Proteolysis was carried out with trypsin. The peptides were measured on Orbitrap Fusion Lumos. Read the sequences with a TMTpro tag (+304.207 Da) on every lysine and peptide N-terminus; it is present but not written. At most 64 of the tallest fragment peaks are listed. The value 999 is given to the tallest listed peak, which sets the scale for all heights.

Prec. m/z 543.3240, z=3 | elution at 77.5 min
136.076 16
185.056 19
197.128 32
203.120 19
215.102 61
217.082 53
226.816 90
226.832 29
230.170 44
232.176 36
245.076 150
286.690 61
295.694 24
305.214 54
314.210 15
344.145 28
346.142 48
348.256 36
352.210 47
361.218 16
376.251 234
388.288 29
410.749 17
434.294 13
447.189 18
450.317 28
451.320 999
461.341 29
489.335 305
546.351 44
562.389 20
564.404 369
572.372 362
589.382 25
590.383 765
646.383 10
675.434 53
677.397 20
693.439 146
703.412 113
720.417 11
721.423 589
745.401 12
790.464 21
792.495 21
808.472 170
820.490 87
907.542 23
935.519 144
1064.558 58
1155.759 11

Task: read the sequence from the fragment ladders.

The neutral mass calculated from the precursor m/z 543.3240 and charge 3+ is 1626.950 Da.

Beginning at water plus a proton (19.018), read the y ions from the C-terminus:
y1 451.320: +432.302 = K(+304.21)
y2 564.404: +113.084 = L/I
y3 693.439: +129.035 = E
y4 808.472: +115.033 = D
y5 907.542: +99.070 = V
Going from the last y ion to the whole peptide (MH+): 720.42 = an open gap

From a start of one proton (1.007), the b ions read from the N-terminal end:
b1 376.251: +375.244 = A with the terminal +304.21
b2 489.335: +113.084 = L/I
b3 590.383: +101.048 = T
b4 721.423: +131.040 = M
b5 820.490: +99.067 = V
b6 935.519: +115.029 = D
b7 1064.558: +129.039 = E
From: last b ion; to: whole peptide (MH+ - H2O); difference: 545.39 = perhaps K(+304.21) + L/I (order unknown)

The peptide matched here is AITMVDELK; its mass is calculated as 1626.951 Da. The ladders do not distinguish L from I.

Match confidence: high, 99%
Fragment annotation:
451.320  y1
590.383  b3
721.423  b4
564.404  y2
572.372  b3-H2O
489.335  b2
376.251  b1
808.472  y4
245.076  int(DE)
693.439  y3
935.519  b6
703.412  b4-H2O
820.490  b5
215.102  int(VD)
1064.558  b7
305.214  intact tag
217.082  int(DE-CO)
675.434  y3-H2O
346.142  int(MVD)
348.256  a1
461.341  a2
344.145  int(VDE)
907.542  y5
790.464  y4-H2O
792.495  a5
562.389  a3
447.189  int(TMVD)
434.294  y1-NH3